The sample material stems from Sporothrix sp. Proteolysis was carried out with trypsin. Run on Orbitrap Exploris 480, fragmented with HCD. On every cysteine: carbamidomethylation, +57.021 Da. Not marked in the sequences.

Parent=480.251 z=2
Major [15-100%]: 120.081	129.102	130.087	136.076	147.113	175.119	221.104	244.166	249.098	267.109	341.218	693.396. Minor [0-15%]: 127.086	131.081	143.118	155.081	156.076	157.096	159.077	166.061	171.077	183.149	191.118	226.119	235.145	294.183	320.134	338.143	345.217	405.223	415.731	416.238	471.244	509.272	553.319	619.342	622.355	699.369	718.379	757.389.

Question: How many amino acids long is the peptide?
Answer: A total of 8 residues.

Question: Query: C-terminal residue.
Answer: K (lysine).

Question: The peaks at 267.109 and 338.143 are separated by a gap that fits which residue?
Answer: Difference 71.034, in line with alanine (A) (residue mass 71.037).

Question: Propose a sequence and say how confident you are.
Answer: {"EHALSQFK": "high, 99%"}

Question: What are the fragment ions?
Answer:
147.113,y1
294.183,y2
509.272,y4
622.355,y5
693.396,y6
415.731,y7 2+
267.109,b2
338.143,b3
226.119,b4 2+
129.102,y1-H2O
130.087,y1-NH3
249.098,b2-H2O
320.134,b3-H2O
471.244,parent-H2O 2+
120.081,Imm-F

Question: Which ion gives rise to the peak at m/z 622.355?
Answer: That's y5 at m/z 622.355, in other words the last 5 residues (LSQFK), charge 1+.

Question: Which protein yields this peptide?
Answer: 26S proteasome subunit rpt4 (RPT4, A0ABP0DY95, Sporothrix epigloea), residues 7 to 14.